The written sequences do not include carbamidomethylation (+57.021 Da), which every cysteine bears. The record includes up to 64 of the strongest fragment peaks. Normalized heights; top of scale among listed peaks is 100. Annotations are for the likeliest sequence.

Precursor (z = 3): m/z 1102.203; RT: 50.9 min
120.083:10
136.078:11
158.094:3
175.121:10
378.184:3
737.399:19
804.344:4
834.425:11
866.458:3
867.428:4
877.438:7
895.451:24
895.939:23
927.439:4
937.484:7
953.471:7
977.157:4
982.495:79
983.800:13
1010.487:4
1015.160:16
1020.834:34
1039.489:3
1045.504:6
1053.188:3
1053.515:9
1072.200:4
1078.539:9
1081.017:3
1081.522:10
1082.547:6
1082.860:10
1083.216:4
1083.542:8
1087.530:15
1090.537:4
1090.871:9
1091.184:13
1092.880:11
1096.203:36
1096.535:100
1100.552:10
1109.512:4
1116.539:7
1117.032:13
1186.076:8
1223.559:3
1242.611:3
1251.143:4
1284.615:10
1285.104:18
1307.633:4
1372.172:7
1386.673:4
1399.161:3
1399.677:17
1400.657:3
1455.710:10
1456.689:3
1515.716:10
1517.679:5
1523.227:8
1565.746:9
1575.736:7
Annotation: {"y1 +R": 175.121, "y7": 737.399, "y8 +E": 866.458, "y9 +A": 937.484, "y10 +Y": 1100.552, "y13 +NGQ": 1399.677, "y16++ +SFR": 895.451, "y19++ +GNE": 1045.504, "y20++ +A": 1081.017, "y21++ +A": 1116.539, "y23++ +LR": 1251.143, "y27+++": 982.495, "y28+++ +D": 1020.834, "y29+++ +P": 1053.188, "b7": 804.344, "b13": 1386.673, "b14 +E": 1515.716, "b17++ +SFR": 953.471, "b18++ +N": 1010.487, "b23++": 1284.615, "b26++ +ASA": 1399.161, "b27++ +L": 1455.710, "b29++ +YG": 1565.746, "y1-NH3": 158.094, "y3-NH3": 378.184, "y10-H2O": 1082.547, "y10-NH3": 1083.542, "y22-NH3++": 1186.076, "y23-NH3++": 1242.611, "parent-H2O+++": 1096.203, "parent-NH3+++": 1096.535, "F immonium": 120.083, "Y immonium": 136.078, "y29+++ iso1": 1053.515, "y21++ iso1": 1117.032}
Putative IDs:
#1 FPDSVEELRAAGNESFRNGQYAEASALYGR, probability 0.90
Modifications: none
Formula: C143H214N42O49
Bonds covered: 18 of 29

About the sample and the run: Material from Homo sapiens was analysed. The digest was prepared with trypsin. Method used for fragmentation: HCD.